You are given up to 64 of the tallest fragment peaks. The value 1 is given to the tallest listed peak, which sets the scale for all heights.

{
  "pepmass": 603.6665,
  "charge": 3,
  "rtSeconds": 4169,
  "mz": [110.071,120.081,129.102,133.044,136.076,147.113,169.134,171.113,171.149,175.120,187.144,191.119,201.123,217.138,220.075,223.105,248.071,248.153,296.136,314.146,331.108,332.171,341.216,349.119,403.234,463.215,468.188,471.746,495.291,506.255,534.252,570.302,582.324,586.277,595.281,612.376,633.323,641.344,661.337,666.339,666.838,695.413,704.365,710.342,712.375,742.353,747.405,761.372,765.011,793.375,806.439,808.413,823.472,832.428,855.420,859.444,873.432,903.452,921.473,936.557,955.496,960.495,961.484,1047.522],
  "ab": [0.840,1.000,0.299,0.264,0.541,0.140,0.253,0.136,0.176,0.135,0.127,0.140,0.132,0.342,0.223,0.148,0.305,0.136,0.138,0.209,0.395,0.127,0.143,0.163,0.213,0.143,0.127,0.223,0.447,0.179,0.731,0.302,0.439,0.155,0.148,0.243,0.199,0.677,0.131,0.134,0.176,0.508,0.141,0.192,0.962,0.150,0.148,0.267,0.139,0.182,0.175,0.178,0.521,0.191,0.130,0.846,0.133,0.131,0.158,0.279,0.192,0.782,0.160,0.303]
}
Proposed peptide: IMETSPTLLQISPGPPK
How sure: 90%
Elemental formula: C81H137N19O25S; Calculated mass: 1807.9754 Da; Error: +1.3 ppm; Backbone bonds with an ion: 7 of 16; Measured neutral mass: 1807.978 Da; Order not fixed by the main ion series: I1-L8, P13-G14
Ions assigned: 147.11 (y1 +K), 341.22 (y3 +PP), 171.11 (y3 2+), 495.29 (y5 +PG), 248.15 (y5 2+), 582.32 (y6 +S), 695.41 (y7 +I), 823.47 (y8 +Q), 936.56 (y9 +L), 873.43 (b8), 129.10 (y1-H2O), 806.44 (y8-NH3), 403.23 (y8-H2O 2+), 742.35 (b7-H2O), 855.42 (b8-H2O), 217.14 (a2)

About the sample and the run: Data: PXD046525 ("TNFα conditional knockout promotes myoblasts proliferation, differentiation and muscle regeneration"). Material from Mus musculus was analysed. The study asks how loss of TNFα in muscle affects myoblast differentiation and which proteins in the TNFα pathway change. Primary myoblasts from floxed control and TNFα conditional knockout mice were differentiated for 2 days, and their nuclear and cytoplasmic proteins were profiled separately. Sample conditions: material: primary myoblasts; genotype: floxed control (Tnf flox); time: 2 days differentiation; extract: cytoplasmic protein fraction. Protease used: trypsin. Instrument used: Orbitrap Exploris 480. Fragmentation used: HCD.